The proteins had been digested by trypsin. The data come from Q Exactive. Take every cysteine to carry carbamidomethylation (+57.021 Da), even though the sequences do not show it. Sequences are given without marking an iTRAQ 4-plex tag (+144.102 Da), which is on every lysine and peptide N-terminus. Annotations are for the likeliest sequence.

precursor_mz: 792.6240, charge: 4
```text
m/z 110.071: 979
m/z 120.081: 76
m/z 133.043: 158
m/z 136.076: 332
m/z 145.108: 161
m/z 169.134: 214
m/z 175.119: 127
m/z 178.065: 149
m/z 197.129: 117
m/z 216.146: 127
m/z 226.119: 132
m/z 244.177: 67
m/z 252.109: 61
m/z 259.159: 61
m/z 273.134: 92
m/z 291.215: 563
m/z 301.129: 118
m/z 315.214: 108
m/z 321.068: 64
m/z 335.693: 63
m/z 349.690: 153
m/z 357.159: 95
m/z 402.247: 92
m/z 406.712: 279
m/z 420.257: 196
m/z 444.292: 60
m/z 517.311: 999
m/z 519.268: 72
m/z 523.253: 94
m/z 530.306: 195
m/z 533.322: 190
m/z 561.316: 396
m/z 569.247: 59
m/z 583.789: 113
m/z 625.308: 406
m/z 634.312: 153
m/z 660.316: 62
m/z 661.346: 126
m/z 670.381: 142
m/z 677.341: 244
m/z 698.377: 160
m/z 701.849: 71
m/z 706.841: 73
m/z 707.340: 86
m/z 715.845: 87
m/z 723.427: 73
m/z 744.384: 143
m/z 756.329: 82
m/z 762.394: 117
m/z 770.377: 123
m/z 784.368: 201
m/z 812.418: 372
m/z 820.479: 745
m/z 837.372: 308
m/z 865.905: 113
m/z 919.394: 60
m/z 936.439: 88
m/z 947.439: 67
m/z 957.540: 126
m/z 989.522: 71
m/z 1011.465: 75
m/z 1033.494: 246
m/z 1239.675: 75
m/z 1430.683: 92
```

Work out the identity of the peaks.
y(1) +K 291.22, y(2) +E 420.26, y(3) +P 517.31, y(3)²⁺ 259.16, y(4) +C 677.34, y(5) +C 837.37, y(6) +V 936.44, y(7) +P 1033.49, b(1) +V 244.18, b(4) +GPY 561.32, b(5) +H 698.38, b(5)²⁺ 349.69, b(6) +N 812.42, b(6)²⁺ 406.71, b(8)²⁺ +PQ 519.27, b(9)²⁺ +E 583.79, b(10)²⁺ +T 634.31, b(11) +Y 1430.68, b(11)²⁺ 715.85, b(12)²⁺ +H 784.37, b(12)³⁺ 523.25, b(13)²⁺ +Y 865.91, b(14)²⁺ +Y 947.44, b(15)²⁺ +Q 1011.47, y(2)-H2O 402.25, y(4)-NH3 660.32, b(10)-H2O²⁺ 625.31, b(11)-H2O²⁺ 706.84, a(4) 533.32, a(5) 670.38, internal-PV-CO 169.13, internal-PV 197.13, internal-PQ 226.12, internal-HN 252.11, internal-YH-CO 273.13, internal-YH 301.13, internal-CC 321.07, internal-PVC 357.16, internal-PQETYH 756.33, imm. H 110.07, imm. C(cam) 133.04, imm. Y 136.08, tag ion 145.11, b(11)-H2O²⁺ 13C 707.34

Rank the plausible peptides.
VGPYHNPQETYHYYQLPVCCPEK [fairly confident, 90%]